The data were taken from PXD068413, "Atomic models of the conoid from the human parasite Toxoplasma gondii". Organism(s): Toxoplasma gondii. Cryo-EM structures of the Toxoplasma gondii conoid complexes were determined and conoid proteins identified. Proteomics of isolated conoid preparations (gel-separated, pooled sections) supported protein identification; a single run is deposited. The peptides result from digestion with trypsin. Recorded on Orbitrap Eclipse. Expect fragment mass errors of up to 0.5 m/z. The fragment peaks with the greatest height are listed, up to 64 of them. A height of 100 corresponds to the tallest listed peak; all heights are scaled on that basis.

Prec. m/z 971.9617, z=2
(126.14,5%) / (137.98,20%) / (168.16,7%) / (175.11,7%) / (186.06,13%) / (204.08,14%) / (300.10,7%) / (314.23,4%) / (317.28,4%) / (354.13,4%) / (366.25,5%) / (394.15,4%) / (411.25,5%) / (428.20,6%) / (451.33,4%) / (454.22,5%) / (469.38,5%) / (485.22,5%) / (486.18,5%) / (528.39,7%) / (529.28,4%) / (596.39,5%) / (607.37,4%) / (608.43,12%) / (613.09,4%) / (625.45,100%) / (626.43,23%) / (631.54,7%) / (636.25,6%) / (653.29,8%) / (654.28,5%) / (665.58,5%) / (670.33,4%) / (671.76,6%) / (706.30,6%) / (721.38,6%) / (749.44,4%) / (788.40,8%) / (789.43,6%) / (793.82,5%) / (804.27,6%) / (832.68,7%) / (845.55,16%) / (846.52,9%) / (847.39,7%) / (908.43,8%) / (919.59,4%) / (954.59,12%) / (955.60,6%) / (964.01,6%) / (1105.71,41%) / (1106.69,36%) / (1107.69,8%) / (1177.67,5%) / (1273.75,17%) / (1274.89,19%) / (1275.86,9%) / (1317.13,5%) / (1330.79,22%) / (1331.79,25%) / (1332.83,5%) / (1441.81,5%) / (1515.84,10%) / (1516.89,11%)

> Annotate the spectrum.
y1 175.11, y4 528.39, y5 625.45, y6 788.40, y7 845.55, y9 1105.71, y11 1273.75, y12 1330.79, y14 1515.84, b2 186.06, b3 300.10, b4 428.20, b5 485.22, b7 670.33, y5-H2O 607.37, y5-NH3 608.43, y13-NH3 1441.81, b2-H2O 168.16, b4-NH3 411.25, b6-NH3 596.39, b7-NH3 653.29, b8-H2O 749.44, y5 13C 626.43, y7 13C 846.52, y9 13C 1106.69, y14 13C 1516.89

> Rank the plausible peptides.
NANQGQGPAPYGYPPQQR (confidence 99%)

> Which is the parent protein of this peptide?
RNA helicase (DDX6, A0A125YUU4), residues 28 to 45.

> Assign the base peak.
Ion: y5. m/z: 625.45. Corresponds to the last 5 residues (PPQQR), charge 1+.

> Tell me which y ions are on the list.
y1, y4, y5, y6, y7, y9, y11, y12 and y14.